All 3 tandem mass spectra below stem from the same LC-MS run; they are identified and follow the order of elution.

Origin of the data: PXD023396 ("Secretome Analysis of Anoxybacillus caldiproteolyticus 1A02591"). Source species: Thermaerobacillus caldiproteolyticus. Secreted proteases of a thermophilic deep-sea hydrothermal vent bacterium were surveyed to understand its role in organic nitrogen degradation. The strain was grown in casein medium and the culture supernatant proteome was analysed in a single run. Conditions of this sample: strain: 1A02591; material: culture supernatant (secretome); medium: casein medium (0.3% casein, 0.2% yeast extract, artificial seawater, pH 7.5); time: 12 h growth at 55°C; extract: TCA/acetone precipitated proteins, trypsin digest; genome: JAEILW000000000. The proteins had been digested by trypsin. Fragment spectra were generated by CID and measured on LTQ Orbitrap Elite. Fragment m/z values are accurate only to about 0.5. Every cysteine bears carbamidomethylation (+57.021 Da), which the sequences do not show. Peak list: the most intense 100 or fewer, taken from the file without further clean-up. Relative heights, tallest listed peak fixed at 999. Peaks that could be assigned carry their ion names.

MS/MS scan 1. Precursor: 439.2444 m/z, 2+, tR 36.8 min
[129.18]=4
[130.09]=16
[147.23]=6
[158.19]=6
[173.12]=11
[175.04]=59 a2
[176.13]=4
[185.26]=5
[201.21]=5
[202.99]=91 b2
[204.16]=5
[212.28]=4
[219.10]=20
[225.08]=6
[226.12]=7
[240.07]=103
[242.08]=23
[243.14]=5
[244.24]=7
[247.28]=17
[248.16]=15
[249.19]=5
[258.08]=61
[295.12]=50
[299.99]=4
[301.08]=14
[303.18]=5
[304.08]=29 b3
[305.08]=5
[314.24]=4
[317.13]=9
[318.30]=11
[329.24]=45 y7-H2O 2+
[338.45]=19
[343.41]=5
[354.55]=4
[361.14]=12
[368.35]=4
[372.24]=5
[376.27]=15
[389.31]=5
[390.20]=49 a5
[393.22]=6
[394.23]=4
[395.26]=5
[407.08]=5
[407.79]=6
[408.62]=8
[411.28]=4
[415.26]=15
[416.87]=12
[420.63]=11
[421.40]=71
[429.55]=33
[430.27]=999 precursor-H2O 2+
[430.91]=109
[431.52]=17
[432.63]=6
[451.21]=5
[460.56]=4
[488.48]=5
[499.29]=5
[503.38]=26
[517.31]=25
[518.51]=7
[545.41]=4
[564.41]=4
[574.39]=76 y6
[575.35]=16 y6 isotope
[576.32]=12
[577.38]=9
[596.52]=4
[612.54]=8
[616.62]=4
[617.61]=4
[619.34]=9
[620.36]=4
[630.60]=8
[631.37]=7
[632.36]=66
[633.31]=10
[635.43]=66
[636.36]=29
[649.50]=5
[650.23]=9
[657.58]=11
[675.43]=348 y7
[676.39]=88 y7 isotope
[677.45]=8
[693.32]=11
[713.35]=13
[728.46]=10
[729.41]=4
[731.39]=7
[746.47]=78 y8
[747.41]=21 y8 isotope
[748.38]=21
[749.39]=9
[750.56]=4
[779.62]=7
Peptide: MATGGVLTK (0.99)
Modified residues: none; Chemical formula: C37H68N10O12S; Matched intensity: 60%; Source protein: Imidazolonepropionase-like amidohydrolase (HNR31_002376, A0A7W0BYD6); Precursor neutral mass: 876.474 Da; Residues whose order the peaks leave open: G4-K9

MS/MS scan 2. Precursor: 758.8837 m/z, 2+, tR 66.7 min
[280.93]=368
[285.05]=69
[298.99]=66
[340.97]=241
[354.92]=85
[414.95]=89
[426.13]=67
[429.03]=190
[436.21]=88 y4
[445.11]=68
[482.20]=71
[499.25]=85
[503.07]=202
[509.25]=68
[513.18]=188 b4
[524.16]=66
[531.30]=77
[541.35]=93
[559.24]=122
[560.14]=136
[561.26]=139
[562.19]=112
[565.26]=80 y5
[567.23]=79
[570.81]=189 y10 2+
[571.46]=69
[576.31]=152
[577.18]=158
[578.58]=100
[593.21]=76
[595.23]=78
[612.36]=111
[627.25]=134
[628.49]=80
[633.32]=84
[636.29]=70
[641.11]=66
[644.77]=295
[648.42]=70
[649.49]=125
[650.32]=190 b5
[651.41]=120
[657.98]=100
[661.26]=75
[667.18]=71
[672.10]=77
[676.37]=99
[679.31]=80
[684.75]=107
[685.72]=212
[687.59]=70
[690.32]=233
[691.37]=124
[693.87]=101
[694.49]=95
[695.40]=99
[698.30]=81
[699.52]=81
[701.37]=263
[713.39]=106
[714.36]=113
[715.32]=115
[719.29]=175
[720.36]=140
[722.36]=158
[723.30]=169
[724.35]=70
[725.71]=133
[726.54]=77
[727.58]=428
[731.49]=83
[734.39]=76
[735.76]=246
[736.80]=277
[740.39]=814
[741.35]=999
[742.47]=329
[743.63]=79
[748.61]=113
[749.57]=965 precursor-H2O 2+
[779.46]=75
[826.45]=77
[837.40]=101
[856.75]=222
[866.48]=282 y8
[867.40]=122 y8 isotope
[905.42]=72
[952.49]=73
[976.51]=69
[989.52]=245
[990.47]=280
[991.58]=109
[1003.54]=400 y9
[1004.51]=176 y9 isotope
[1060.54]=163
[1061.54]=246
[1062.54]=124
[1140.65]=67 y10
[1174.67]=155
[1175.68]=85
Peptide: DLFHHTTVEAFAK isolated at M+1 (0.99)
Modified residues: none; Chemical formula: C70H102N18O20; Matched intensity: 17%; Source protein: Nonribosomal peptide synthetase DhbF (HNR31_002825, A0A7V9Z8P6); Precursor neutral mass: 1515.753 Da (M+1 peak); Residues whose order the peaks leave open: D1-F3, T6-V8, A10-K13

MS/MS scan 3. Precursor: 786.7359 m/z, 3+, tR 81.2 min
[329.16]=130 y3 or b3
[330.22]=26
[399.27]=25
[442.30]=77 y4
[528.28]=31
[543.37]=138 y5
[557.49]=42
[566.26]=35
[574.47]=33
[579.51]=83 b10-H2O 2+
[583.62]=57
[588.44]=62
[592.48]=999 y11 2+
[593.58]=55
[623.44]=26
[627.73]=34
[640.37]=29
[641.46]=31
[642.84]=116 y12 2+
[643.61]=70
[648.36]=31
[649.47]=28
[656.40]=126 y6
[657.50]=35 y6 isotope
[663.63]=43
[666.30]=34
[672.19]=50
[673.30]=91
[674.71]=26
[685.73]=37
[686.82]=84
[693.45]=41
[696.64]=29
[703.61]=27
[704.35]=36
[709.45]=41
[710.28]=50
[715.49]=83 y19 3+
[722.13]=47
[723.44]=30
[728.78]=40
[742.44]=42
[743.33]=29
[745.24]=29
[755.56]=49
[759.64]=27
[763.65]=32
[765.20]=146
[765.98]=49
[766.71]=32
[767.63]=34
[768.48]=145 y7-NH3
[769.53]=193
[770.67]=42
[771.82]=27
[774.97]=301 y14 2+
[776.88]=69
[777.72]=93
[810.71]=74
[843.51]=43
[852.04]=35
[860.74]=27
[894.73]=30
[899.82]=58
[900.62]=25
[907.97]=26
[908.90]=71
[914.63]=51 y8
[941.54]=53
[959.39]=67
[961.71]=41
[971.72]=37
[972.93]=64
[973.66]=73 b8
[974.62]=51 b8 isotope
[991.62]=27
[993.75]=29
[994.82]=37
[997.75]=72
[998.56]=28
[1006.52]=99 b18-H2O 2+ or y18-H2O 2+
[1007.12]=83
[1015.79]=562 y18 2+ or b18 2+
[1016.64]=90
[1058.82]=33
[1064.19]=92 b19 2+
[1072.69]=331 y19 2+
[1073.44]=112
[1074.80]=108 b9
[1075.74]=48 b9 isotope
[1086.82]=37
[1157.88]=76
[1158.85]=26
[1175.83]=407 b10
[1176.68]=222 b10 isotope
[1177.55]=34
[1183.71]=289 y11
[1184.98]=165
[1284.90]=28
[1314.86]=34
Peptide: TLNPDRIYTTPN[+0.9840]GEELTLPGR (0.90)
Modified residues: deamidation on N12; Chemical formula: C102H164N28O36; Matched intensity: 55%; Source protein: Malate synthase G (glcB, A0A7V9Z887); Precursor neutral mass: 2357.186 Da; Residues whose order the peaks leave open: T1-L2, N3-I7, P11-G13, L18-P19, G20-R21